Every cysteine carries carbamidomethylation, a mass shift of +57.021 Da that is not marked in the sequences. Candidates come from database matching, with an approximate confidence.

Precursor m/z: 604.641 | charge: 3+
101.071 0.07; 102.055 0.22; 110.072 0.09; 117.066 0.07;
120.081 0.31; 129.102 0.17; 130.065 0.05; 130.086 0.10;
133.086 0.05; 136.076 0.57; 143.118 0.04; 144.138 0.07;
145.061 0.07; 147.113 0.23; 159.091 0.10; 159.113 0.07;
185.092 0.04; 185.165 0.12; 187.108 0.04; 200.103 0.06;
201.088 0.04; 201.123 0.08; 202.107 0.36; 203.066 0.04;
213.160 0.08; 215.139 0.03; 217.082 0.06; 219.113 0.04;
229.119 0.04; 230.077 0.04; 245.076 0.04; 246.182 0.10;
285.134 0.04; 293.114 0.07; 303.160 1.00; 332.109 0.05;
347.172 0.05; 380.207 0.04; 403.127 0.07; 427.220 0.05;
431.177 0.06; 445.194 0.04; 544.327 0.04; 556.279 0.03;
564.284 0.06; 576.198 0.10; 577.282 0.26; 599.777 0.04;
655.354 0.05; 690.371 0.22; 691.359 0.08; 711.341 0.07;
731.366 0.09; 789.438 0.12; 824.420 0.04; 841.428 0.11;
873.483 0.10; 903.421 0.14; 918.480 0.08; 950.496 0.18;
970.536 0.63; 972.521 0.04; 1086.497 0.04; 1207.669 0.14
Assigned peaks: 101.07 (immonium Q) | 102.06 (immonium E) | 120.08 (immonium F) | 129.10 (y1-H2O) | 130.09 (y1-NH3) | 136.08 (immonium Y) | 147.11 (y1) | 219.11 (b2) | 246.18 (y2) | 332.11 (int. SDE) | 347.17 (b3) | 431.18 (int. SDEV) | 445.19 (int. LSDE) | 577.28 (y5) | 690.37 (y6) | 731.37 (b7) | 789.44 (y7) | 824.42 (y15-NH3^2+) | 918.48 (y8)
Peptide: FAQLAEAYEVLSDEVK [confident, 99%]
Formula: C82H126N18O28
Share of listed intensity explained: 37%
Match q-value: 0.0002
Source protein: DnaJ homolog subfamily A member 3, mitochondrial (dnaja3a, Q7ZUW0)
Location: 133-148
Observed mass: 1810.901 Da
Residues whose order the peaks leave open: F1-A2, L4-A7, S12-E14

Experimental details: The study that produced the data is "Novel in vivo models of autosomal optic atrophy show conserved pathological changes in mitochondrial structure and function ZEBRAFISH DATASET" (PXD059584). The sample comes from Danio rerio. The study tests how loss of Opa1, the gene behind autosomal optic atrophy, affects mitochondrial proteins in vivo, using zebrafish opa1 crispant larvae. Heads of opa1 crispant and buffer-injected control larvae at about 123 hours post fertilisation were compared by label-free proteomics. Experimental condition: material: larval heads. Proteolytic enzyme: trypsin. Instrument | Q Exactive. Processing: isotope clusters collapsed and converted to charge 1; other peaks left as measured.